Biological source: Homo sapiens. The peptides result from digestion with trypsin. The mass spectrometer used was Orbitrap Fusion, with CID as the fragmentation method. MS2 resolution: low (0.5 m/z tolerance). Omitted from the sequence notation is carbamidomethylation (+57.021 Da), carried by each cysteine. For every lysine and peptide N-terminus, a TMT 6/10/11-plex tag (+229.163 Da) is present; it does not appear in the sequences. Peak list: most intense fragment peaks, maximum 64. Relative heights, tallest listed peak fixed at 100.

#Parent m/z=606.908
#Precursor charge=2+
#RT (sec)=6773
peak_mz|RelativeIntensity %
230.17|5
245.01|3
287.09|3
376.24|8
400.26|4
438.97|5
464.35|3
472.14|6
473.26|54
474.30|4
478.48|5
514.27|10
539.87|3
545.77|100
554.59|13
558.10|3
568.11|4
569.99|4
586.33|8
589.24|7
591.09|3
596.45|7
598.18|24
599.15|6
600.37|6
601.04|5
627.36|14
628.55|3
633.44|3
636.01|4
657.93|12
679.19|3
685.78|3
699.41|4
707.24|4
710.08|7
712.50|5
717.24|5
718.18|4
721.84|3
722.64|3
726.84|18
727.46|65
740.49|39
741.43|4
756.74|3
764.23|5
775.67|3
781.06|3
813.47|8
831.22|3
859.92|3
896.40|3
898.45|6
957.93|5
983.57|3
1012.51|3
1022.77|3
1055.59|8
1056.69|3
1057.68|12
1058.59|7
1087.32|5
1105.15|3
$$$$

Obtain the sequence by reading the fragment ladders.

Taking the precursor at m/z 606.908 with its charge of 2+, we get a neutral mass of 1211.801 Da.

y-ion series, C-terminus onward, starting at 19.018 (water plus a proton):
y1 376.24: +357.22 = K(+229.16)
y2 473.26: +97.02 = P
y3 586.33: +113.07 = L/I
y4 699.41: +113.08 = L/I
y5 813.47: +114.06 = N
MH+ exceeds the last y ion by 399.34, corresponding to a gap that fits A + V, or G + L/I, after taking off the terminal +229.16 (order open)

Starting from a proton (1.007), the b series reads from the N-terminus:
b1 287.09: +286.08 = G with the terminal +229.16
b2 400.26: +113.17 = L/I
b3 514.27: +114.01 = N
b4 627.36: +113.09 = L/I
b5 740.49: +113.13 = L/I
From the final b ion to the full peptide (MH+, water subtracted): 454.31 = a gap that fits K(+229.16) + P (order open)

The matching peptide is GLNLLPK; 1211.801 Da is its calculated mass. The ladders do not distinguish L from I.

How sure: 0.99
Identified fragments:
y1+: 376.24
y2+: 473.26
y3+: 586.33
y4+: 699.41
y5+: 813.47
b1+: 287.09
b2+: 400.26
b3+: 514.27
b4+: 627.36
b5+: 740.49
a5+: 712.50
p-H2O++: 598.18
y2+ M+1: 474.30
b4+ M+1: 628.55
b5+ M+1: 741.43